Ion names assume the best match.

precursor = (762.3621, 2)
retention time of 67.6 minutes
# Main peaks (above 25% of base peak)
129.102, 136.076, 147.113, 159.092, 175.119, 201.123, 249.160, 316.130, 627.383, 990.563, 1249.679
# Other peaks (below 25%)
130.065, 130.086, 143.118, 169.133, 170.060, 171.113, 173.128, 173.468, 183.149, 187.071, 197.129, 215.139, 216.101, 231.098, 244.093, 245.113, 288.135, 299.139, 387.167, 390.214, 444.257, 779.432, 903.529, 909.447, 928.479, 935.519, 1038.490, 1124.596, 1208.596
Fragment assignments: y1-H2O (129.102), y1-NH3 (130.086), y1 (147.113), immonium W (159.092), a2 (288.135), b2 (316.130), b3 (387.167), y3 (390.214), y8 (909.447), y9 (1038.490), y11 (1208.596)
Putative peptide: WEAVESAFVDGWK
ID confidence: very strong
Next best: -
PTMs: none | Calculated monoisotopic mass: 1522.7092 Da | Mass error: +0.3 ppm | Cleavages seen: 6 of 12 | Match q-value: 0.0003

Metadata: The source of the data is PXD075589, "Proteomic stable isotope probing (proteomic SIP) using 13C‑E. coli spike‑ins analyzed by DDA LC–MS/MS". Recorded for this sample: organism: mouse gut microbiome with Escherichia coli spike-in; material: feces peptides spiked with E. coli peptides; treatment: 13C-labeled E. coli peptide spike-in; dose: 2 atom% 13C. The enzyme used for digestion was trypsin. Instrument = Orbitrap Fusion; fragmentation = HCD.